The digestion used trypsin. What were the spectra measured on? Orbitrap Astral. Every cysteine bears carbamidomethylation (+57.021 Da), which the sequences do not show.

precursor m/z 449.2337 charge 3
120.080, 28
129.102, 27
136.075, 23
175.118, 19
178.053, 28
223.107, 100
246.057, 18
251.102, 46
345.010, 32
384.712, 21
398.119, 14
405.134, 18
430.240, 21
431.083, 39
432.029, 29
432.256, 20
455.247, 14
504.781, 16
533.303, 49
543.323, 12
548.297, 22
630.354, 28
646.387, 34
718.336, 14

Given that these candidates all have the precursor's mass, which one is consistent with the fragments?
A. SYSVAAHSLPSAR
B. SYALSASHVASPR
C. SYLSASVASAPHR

A, peptide SYSVAAHSLPSAR. Per candidate, the matched b and y ions number 8 for A, 4 for B and 3 for C.

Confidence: 0.99
Ions assigned: a2 = 223.107, b2 = 251.102, y6 = 630.354, immonium Y = 136.075, y11 2+ = 548.297, y4 = 430.240, y1 = 175.118, y10 2+ = 504.781, y9 2+ = 455.247, y5 = 543.323